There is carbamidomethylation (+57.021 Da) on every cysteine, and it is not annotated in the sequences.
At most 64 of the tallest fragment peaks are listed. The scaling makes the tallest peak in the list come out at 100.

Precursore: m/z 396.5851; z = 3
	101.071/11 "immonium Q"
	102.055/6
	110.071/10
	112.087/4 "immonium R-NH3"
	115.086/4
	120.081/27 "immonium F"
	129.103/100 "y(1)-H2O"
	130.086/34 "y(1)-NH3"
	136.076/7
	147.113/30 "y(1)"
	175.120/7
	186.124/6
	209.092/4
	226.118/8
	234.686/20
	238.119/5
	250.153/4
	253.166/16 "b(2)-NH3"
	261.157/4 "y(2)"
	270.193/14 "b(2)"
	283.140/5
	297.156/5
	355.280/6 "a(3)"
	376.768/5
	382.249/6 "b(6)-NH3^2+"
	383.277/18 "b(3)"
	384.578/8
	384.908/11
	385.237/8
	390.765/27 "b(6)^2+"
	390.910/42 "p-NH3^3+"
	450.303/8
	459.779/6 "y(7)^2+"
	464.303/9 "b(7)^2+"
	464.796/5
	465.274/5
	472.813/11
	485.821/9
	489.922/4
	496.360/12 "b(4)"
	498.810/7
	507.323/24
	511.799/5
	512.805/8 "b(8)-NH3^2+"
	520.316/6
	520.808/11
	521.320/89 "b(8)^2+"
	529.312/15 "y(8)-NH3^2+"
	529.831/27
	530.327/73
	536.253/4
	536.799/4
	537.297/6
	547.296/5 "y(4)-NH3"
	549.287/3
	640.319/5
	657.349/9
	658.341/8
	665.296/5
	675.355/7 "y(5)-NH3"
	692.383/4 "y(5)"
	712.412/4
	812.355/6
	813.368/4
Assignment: IRLLQRFNK
Probability: 0.99
Chemical formula: C54H94N18O12 | Calculated mass: 1186.7299 Da | Error: +3.0 ppm | Intensity explained: 56% | Observed mass: 1186.733 Da

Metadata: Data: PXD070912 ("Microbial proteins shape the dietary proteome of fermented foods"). Sample details: material: tempeh; extract: SDS lysate, S-Trap tryptic peptides. Digestion: trypsin. Fragmentation by HCD; spectra measured on Orbitrap Exploris 480.